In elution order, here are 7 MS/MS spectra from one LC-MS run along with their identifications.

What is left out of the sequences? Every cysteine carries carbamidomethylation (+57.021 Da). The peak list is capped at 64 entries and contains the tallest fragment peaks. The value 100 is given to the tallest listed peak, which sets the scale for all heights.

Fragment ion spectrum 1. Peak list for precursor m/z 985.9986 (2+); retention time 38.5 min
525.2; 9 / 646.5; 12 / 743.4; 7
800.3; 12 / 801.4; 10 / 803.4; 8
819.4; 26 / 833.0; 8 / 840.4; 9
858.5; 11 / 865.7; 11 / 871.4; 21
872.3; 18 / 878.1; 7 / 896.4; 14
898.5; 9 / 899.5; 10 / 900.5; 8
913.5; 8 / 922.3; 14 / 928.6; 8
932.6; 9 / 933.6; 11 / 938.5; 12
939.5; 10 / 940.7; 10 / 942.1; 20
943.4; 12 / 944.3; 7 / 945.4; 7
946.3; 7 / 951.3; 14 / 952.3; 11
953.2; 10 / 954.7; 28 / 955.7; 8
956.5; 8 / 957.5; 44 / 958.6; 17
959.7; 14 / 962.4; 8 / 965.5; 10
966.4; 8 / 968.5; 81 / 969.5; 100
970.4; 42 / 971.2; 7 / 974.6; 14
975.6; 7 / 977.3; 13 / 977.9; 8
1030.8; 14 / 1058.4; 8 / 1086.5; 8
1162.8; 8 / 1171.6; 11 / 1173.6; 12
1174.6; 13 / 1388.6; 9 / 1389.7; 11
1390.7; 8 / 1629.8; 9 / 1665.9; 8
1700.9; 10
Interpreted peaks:
871.4,y(11)
977.3,p-18(2+)
1173.6,y(15)
800.3,y(10)
1171.6,b(13)
1388.6,y(18)
1086.5,y(14)
743.4,y(9)
Candidate peptides:
1. LQDLLSGASSGAAGGGGSAAAPR, 0.90
Calculated mass: 1969.9817 Da; Protein's organism: Chlamydomonas reinhardtii; Measured neutral mass: 1969.983 Da

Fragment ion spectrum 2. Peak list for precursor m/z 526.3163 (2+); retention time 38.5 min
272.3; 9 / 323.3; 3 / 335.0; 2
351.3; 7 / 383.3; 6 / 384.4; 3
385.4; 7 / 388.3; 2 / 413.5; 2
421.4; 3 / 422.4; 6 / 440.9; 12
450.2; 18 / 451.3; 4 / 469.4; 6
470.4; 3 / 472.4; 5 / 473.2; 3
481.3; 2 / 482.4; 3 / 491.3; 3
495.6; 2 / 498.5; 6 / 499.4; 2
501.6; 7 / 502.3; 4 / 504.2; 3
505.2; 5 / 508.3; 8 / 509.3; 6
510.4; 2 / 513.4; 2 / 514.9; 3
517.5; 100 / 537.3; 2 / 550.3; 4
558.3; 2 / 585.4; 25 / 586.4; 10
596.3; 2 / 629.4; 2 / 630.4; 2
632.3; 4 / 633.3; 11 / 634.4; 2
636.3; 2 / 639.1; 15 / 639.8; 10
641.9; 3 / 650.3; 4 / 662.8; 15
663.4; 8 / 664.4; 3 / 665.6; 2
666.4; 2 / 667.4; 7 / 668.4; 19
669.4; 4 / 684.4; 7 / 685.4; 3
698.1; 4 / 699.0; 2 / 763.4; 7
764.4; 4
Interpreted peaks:
517.5,p-18(2+)
585.4,y(5)
450.2,b(5)-17
586.4,y(5) isotope
272.3,y(2)
385.4,y(3)
684.4,y(6)
351.3,b(4)-17
498.5,y(4)
451.3,b(5)-17 isotope
685.4,y(6) isotope
499.4,y(4) isotope
Candidate peptides:
1. QPAAVSLLPR, 0.99
Calculated mass: 1050.6186 Da; Protein's organism: Chlamydomonas reinhardtii; Measured neutral mass: 1050.618 Da

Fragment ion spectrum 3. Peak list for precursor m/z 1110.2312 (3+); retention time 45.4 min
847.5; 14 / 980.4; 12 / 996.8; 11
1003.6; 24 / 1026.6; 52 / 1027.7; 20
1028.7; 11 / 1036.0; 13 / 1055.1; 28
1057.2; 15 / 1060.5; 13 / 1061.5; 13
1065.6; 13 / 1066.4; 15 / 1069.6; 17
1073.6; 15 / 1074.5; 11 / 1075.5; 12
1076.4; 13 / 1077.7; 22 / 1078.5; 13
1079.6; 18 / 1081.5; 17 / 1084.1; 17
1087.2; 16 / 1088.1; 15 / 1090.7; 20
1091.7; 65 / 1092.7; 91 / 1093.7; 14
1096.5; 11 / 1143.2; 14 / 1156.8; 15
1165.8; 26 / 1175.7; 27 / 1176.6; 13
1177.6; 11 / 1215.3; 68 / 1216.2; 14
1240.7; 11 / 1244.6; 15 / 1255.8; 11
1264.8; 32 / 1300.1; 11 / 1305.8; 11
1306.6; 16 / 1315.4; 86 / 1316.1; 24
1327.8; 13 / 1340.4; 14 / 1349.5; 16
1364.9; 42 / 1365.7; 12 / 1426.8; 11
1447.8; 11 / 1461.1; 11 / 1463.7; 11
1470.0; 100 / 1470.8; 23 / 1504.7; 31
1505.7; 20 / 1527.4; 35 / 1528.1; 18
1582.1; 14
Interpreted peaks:
1470.0,y(25)(2+)
1315.4,y(22)(2+)
1215.3,y(20)(2+)
1364.9,y(23)(2+)
1527.4,y(26)(2+)
1264.8,y(21)(2+)
1175.7,y(9)
1165.8,y(19)(2+)
1077.7,b(19)(2+)
1340.4,b(23)(2+)
1060.5,y(8)-18
1176.6,y(9) isotope
Candidate peptides:
1. FKDPIVTVVEPINNYHSAEPYHQQYLAR, 0.90
Calculated mass: 3327.6677 Da; Protein's organism: Chlamydomonas reinhardtii; Measured neutral mass: 3327.672 Da

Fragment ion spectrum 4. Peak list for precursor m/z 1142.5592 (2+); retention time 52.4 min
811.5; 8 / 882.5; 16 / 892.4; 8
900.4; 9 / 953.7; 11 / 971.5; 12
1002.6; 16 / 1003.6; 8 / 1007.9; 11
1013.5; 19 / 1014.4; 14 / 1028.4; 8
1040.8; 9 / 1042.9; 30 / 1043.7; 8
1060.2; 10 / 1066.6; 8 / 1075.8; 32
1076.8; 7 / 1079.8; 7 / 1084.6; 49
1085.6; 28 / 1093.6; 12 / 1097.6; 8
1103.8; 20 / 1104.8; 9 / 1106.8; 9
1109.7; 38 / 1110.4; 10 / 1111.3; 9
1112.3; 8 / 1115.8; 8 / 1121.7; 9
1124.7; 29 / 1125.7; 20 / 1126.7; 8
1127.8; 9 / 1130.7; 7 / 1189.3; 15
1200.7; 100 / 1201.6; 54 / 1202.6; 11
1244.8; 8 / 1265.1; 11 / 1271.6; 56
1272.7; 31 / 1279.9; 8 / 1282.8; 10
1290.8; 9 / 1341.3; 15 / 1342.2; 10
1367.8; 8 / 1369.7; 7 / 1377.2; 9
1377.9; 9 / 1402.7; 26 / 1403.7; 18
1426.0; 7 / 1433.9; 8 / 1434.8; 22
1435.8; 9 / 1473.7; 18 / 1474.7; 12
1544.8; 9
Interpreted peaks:
1200.7,y(12)
1271.6,y(13)
1201.6,y(12) isotope
1084.6,b(11)
1272.7,y(13) isotope
1042.9,y(21)(2+)
1402.7,y(14)
1013.5,b(10)
1403.7,y(14) isotope
1473.7,y(15)
1002.6,y(10)
882.5,b(9)
1014.4,b(10) isotope
1474.7,y(15) isotope
1544.8,y(16)
1003.6,y(10) isotope
1066.6,b(11)-18
811.5,b(8)
Candidate peptides:
1. ISPEELAAAMAPTPADSATSTPR, 0.90
Calculated mass: 2283.1053 Da; Protein's organism: Chlamydomonas reinhardtii; Measured neutral mass: 2283.104 Da

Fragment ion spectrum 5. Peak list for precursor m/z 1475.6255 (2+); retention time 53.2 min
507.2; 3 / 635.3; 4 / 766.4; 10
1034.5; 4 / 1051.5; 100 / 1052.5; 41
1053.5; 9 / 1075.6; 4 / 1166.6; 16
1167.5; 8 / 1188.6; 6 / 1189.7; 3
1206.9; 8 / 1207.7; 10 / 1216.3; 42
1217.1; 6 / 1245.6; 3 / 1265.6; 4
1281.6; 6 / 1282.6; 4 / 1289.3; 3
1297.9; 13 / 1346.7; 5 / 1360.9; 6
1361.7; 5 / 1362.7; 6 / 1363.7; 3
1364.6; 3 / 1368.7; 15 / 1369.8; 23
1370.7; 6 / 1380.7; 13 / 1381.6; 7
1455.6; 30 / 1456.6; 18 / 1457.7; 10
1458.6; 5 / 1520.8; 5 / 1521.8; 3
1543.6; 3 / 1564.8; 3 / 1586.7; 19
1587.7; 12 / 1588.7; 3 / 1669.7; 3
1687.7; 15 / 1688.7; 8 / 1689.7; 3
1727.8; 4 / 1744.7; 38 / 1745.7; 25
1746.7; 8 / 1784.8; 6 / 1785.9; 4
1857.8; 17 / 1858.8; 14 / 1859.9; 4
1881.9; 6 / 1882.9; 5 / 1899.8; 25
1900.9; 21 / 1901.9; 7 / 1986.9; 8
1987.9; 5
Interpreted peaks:
1051.5,y(9)
1216.3,y(22)(2+)
1052.5,y(9) isotope
1744.7,y(16)
1455.6,y(13)
1745.7,y(16) isotope
1899.8,b(18)
1369.8,y(25)(2+)
1900.9,b(18) isotope
1586.7,y(14)
1456.6,y(13) isotope
1857.8,y(17)
1166.6,y(10)
1368.7,y(12)
1687.7,y(15)
1858.8,y(17) isotope
1297.9,y(23)(2+)
1587.7,y(14) isotope
766.4,y(6)
1986.9,y(18)
1688.7,y(15) isotope
1281.6,y(11)
1881.9,b(18)-18
1784.8,b(17)
1188.6,b(11)-18
1882.9,b(18)-18 isotope
1346.7,b(13)-18
1987.9,y(18) isotope
635.3,y(5)
1075.6,b(10)-18
1785.9,b(17) isotope
1282.6,y(11) isotope
1034.5,y(9)-17
1727.8,y(16)-17
1189.7,b(11)-18 isotope
1564.8,b(15)-18
507.2,y(4)
1245.6,b(12)-18
Candidate peptides:
1. VLGSYPMDTELGTMSSDDPGMMQNMSR, 0.99
Calculated mass: 2949.2323 Da; Protein's organism: Chlamydomonas reinhardtii; Measured neutral mass: 2949.236 Da

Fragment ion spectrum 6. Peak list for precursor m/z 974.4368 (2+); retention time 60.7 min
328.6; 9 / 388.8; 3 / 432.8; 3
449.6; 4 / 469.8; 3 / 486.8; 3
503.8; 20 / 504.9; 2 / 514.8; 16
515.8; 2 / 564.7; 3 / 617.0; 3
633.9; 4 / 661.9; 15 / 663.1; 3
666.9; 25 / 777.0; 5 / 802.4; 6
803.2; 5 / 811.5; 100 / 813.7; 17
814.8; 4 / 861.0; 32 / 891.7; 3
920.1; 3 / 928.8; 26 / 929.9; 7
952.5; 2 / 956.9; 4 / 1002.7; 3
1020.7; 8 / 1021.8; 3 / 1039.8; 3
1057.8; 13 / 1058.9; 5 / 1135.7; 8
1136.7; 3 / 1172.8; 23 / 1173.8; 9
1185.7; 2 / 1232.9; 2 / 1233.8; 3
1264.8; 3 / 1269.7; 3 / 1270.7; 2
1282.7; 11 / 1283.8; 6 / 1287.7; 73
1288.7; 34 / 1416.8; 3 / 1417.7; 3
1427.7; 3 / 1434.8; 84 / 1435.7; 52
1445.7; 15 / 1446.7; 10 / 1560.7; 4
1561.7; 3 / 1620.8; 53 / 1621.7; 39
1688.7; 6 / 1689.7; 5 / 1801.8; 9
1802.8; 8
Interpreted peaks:
1434.8,y(11)
1287.7,y(10)
1620.8,y(12)
1435.7,y(11) isotope
1621.7,y(12) isotope
1288.7,y(10) isotope
928.8,y(7)
1172.8,y(9)
813.7,y(6)
1445.7,b(11)
1057.8,y(8)
1282.7,b(10)
1446.7,b(11) isotope
1173.8,y(9) isotope
328.6,b(3)
1801.8,b(14)
1802.8,b(14) isotope
1020.7,b(8)
1135.7,b(9)
929.9,y(7) isotope
1283.8,b(10) isotope
1058.9,y(8) isotope
1560.7,b(12)
814.8,y(6) isotope
1416.8,y(11)-18
1039.8,y(8)-18
1136.7,b(9) isotope
1417.7,y(11)-18 isotope
1427.7,b(11)-18
1264.8,b(10)-18
1269.7,y(10)-18
1561.7,b(12) isotope
1021.8,b(8) isotope
891.7,b(7)
1002.7,b(8)-18
Candidate peptides:
1. DLVWFDDEDFYDQLK, 0.99
Calculated mass: 1946.8574 Da; Measured neutral mass: 1946.859 Da

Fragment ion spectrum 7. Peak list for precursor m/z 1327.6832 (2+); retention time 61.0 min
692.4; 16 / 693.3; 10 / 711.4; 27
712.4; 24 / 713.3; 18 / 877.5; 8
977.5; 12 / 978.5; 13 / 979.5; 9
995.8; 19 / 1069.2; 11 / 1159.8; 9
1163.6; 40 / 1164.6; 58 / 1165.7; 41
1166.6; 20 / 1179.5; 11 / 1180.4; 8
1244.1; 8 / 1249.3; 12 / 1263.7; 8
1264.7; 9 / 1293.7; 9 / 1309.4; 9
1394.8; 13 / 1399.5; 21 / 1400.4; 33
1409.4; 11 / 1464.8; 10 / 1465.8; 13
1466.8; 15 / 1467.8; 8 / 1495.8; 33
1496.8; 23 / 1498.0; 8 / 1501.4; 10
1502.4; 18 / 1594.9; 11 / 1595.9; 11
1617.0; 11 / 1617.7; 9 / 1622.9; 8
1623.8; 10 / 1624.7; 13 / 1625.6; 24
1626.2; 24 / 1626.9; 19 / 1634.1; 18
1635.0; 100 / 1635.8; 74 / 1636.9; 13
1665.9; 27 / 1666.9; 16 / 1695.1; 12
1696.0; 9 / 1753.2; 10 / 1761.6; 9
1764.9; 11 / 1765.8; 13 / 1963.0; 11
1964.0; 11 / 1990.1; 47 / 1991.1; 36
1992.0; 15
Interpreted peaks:
1990.1,y(19)
1991.1,y(19) isotope
1495.8,y(13)
1665.9,y(15)
1496.8,y(13) isotope
995.8,y(19)(2+)
1666.9,y(15) isotope
692.4,y(6)
1765.8,y(16) isotope
1394.8,y(12)
1963.0,b(19)
1594.9,y(14)
1964.0,b(19) isotope
1595.9,y(14) isotope
1764.9,y(16)
1069.2,y(20)(2+)
1159.8,b(12)
1293.7,y(11)
Candidate peptides:
1. IDFAAFPGAVAVTTNCVLDPLTAYK, 0.90
Calculated mass: 2653.3462 Da; Measured neutral mass: 2653.352 Da

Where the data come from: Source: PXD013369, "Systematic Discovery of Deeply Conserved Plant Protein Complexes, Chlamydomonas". Sample from Chlamydomonas reinhardtii. Sample conditions: run type: fraction series; material: whole cells; fraction: 50. The enzyme used for digestion was trypsin. Peptide fragmentation: CID. Expect fragment mass errors of up to 0.5 m/z.